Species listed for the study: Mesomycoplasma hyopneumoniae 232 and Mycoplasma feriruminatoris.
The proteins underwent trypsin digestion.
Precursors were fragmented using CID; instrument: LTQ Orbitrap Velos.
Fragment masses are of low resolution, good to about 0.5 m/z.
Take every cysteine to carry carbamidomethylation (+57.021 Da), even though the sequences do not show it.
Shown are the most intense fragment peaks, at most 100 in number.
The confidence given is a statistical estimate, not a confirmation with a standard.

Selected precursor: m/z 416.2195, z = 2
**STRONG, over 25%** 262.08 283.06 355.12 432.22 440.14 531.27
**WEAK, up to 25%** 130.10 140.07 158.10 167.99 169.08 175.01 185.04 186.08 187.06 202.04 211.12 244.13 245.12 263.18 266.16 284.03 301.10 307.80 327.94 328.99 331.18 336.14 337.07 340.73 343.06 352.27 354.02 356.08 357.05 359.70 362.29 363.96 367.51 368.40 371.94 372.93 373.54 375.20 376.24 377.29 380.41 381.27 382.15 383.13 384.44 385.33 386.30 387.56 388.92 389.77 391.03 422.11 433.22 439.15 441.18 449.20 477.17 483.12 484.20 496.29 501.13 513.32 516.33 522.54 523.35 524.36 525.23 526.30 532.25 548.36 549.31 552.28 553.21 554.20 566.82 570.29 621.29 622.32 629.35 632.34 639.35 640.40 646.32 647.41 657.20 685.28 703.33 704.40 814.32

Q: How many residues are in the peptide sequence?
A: Length: 8 residues.

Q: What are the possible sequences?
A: QGDVGISR
Chance of being right: 0.99

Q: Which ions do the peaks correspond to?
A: [(175.01, "y1"), (262.08, "y2"), (375.20, "y3"), (432.22, "y4"), (531.27, "y5"), (266.16, "y5++"), (646.32, "y6"), (703.33, "y7"), (301.10, "b3"), (570.29, "b6"), (657.20, "b7"), (245.12, "y2-NH3"), (685.28, "y7-H2O"), (167.99, "b2-H2O"), (283.06, "b3-H2O"), (382.15, "b4-H2O"), (383.13, "b4-NH3"), (439.15, "b5-H2O"), (440.14, "b5-NH3"), (552.28, "b6-H2O"), (553.21, "b6-NH3"), (639.35, "b7-H2O"), (376.24, "y3 13C"), (433.22, "y4 13C"), (441.18, "b5-NH3 13C"), (532.25, "y5 13C"), (554.20, "b6-NH3 13C"), (647.41, "y6 13C"), (704.40, "y7 13C")]